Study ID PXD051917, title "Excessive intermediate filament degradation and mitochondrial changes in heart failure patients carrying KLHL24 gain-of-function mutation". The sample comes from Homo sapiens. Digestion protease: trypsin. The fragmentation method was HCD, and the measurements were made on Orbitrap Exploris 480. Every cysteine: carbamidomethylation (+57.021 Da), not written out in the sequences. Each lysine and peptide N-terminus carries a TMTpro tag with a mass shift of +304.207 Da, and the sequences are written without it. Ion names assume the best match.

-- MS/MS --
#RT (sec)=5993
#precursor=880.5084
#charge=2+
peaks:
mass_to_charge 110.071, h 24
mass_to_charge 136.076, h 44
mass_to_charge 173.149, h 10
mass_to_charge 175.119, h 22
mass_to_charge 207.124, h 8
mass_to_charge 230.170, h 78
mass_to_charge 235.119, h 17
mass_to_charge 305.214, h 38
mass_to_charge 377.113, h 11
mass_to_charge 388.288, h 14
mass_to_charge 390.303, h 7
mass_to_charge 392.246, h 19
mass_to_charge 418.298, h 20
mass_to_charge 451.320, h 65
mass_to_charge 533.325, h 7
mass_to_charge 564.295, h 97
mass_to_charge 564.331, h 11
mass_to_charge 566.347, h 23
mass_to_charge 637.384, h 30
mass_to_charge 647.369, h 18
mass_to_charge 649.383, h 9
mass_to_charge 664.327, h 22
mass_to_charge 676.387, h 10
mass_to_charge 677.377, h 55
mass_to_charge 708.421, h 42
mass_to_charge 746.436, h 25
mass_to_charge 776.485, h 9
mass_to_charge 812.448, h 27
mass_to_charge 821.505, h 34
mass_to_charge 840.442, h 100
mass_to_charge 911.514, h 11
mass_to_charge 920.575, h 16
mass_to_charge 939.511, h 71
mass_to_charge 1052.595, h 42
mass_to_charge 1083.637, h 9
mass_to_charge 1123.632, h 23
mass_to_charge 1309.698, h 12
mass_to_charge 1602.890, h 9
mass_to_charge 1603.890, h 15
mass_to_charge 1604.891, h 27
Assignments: {"y1 +K": 451.320, "y2 +D": 566.347, "y3 +A": 637.384, "y4 +A": 708.421, "y5 +L": 821.505, "y6 +V": 920.575, "y7 +Y": 1083.637, "b1 +S": 392.246, "b3 +GD": 564.295, "b4 +L": 677.377, "b5 +Y": 840.442, "b6 +V": 939.511, "b7 +L": 1052.595, "b8 +A": 1123.632, "b10 +AD": 1309.698, "y9-H2O 2+": 647.369, "a4": 649.383, "a5": 812.448, "a6": 911.514, "immonium Y": 136.076, "intact tag": 305.214}
Plausible peptides: {"SGDLYVLAADK": "firm"}
Modifications: only the fixed ones
Molecular formula: C67[13C]14H132N14[15N]4O24
Mass error: +0.5 ppm
Matched intensity: 69%
Cleavages seen: 9 of 10
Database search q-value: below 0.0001
Species: Homo sapiens
Precursor neutral mass: 1759.002 Da
Residues whose order the peaks leave open: G2-D3